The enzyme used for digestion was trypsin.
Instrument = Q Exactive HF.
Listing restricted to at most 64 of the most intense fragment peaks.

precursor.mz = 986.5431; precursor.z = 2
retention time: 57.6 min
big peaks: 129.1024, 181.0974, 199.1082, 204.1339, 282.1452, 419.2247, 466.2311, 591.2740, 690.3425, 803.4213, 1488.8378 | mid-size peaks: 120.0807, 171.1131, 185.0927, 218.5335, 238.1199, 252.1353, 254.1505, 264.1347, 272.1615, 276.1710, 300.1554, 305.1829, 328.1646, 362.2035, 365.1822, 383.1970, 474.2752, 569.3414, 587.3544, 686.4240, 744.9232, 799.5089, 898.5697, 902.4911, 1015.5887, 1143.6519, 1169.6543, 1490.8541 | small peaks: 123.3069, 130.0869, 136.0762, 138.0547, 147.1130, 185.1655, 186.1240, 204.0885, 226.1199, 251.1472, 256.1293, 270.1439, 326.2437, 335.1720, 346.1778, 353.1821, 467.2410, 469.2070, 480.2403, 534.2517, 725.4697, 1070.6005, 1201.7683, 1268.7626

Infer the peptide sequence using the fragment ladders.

For precursor m/z 986.5431 and charge 2+: neutral mass 1971.072 Da.

y ladder, read from the C-terminal end, beginning with water plus a proton (19.018):
y1 147.1130: +128.0952 = K
y2 204.1339: +57.0209 = G
y3 305.1829: +101.0490 = T
y4 362.2035: +57.0206 = G
y5 419.2247: +57.0212 = G
y6 534.2517: +115.0270 = D
y7 591.2740: +57.0223 = G
y8 690.3425: +99.0685 = V
y9 803.4213: +113.0788 = L/I
y10 902.4911: +99.0698 = V
y11 1015.5887: +113.0976 = L/I
y? 1488.8378: +473.2491 = a gap, not read here
Final y -> MH+: 483.24 = a gap, not read here

b series from the N-terminal end, starting value H+ (1.007):
b2 185.0927: +184.0854 = perhaps P + S (order unknown)
b3 282.1452: +97.0525 = P
b4 383.1970: +101.0518 = T
b? 1070.6005: +687.4035 = a gap, not read here
b? 1169.6543: +99.0538 = V

b 383.1970 plus y 1488.8378 differs from the neutral mass plus two protons by 101.05 = T

The steps fix (184.0854 Da)PTT(473.2491 Da)LVLVGDGGTGK, where a mass stands for residues that they leave open. Leu and Ile weigh the same, so both are written L.

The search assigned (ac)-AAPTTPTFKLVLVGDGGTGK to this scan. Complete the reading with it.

The gap of 184.0854 is (ac)-AA, calculated 184.085.
The gap of 473.2491 is PTFK, calculated 473.264.
Peptide mass: 1971.068 Da (calculated).

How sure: 99%
Peak annotations:
y1	147.11
y2	204.13
y3	305.18
y4	362.20
y5	419.22
y6	534.25
y7	591.27
y8	690.34
y9	803.42
y10	902.49
y11	1015.59
y15	1488.84
y15²⁺	744.92
b2	185.09
b3	282.15
b4	383.20
b10	1070.60
b11	1169.65
y1-H2O	129.10
y1-NH3	130.09
y2-H2O	186.12
b3-H2O	264.13
b4-H2O	365.18
b5-H2O	466.23
a3	254.15
PT-CO internal	171.11
PT-H2O internal	181.10
PT internal	199.11
APT-H2O internal	252.14
APT internal	270.14
FK internal	276.17
PTT internal	300.16
LVL internal	326.24
PTF-H2O internal	328.16
PTF internal	346.18
PTFKL internal	587.35
PTFKLV internal	686.42
imm. F	120.08